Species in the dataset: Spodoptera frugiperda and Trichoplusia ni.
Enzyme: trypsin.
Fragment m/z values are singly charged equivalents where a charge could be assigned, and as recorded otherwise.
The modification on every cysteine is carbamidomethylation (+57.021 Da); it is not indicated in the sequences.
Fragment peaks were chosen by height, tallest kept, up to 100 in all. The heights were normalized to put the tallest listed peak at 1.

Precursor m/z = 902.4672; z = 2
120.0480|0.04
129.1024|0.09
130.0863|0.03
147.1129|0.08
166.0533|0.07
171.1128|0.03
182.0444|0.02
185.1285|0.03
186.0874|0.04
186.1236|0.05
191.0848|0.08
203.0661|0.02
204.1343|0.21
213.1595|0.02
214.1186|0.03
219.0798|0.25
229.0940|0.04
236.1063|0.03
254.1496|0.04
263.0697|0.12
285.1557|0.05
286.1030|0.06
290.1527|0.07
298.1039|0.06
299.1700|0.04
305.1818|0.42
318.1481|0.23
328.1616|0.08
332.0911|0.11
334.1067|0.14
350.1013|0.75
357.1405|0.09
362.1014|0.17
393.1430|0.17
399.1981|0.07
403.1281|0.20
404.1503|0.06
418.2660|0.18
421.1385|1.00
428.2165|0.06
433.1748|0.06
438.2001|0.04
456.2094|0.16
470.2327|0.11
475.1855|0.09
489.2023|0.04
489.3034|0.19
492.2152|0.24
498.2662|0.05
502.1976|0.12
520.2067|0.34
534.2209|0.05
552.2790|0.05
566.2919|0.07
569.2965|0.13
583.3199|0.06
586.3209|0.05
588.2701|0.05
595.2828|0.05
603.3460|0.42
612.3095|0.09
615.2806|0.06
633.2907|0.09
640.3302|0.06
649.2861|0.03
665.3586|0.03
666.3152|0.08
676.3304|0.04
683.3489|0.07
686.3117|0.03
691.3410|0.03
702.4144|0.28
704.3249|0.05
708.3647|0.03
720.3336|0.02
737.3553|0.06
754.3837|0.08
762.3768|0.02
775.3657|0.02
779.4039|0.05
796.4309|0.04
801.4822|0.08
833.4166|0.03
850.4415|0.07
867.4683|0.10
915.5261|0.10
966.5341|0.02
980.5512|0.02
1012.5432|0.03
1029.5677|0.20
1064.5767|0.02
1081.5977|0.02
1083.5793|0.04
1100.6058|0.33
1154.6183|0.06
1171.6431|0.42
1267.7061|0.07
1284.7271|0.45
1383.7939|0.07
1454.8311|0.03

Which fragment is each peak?
147.1129 y1 +K, 204.1343 y2 +G, 305.1818 y3 +T, 418.2660 y4 +L, 489.3034 y5 +A, 603.3460 y6 +N, 702.4144 y7 +V, 801.4822 y8 +V, 915.5261 y9 +N, 1029.5677 y10 +N, 1100.6058 y11 +A, 1171.6431 y12 +A, 586.3209 y12^2, 1284.7271 y13 +L, 1383.7939 y14 +V, 1454.8311 y15 +A, 203.0661 b2 +SD, 350.1013 b3 +M[+15.9949], 421.1385 b4 +A, 520.2067 b5 +V, 633.2907 b6 +L, 704.3249 b7 +A, 775.3657 b8 +A, 129.1024 y1-18, 130.0863 y1-17, 186.1236 y2-18, 1012.5432 y10-17, 1083.5793 y11-17, 1154.6183 y12-17, 1267.7061 y13-17, 850.4415 y17-17^2, 286.1030 b3-64, 332.0911 b3-18, 357.1405 b4-64, 403.1281 b4-18, 456.2094 b5-64, 502.1976 b5-18, 569.2965 b6-64, 615.2806 b6-18, 640.3302 b7-64, 686.3117 b7-18, 393.1430 a4, 492.2152 a5, 676.3304 a7, 171.1128 AV internal, 185.1285 LA internal, 186.0874 AN internal, 191.0848 M[+15.9949]A-28 internal, 213.1595 VL internal, 214.1186 NV internal, 219.0798 M[+15.9949]A internal, 229.0940 NN internal, 263.0697 DM[+15.9949] internal, 285.1557 VNA internal, 299.1700 NAL internal, 318.1481 M[+15.9949]AV internal, 328.1616 NNV internal, 334.1067 DM[+15.9949]A internal, 399.1981 ANNV internal, 433.1748 DM[+15.9949]AV internal

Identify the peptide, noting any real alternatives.
1. SDM[+15.9949]AVLAANNVVNALTGK (high)

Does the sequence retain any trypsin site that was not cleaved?
Zero.

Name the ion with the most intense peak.
The signal at m/z 421.1385 is annotated b4: the first 4 residues (SDMA), charge 1+.

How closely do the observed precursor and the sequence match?
Since the calculated m/z is 902.4671, the error works out to +0.1 ppm.

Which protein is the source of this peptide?
Glyoxylate reductase/hydroxypyruvate reductase (LOC118271727, A0A9R0ELU3, Spodoptera frugiperda), residues 332 to 349; the same sequence is also encoded elsewhere (other genes: 1).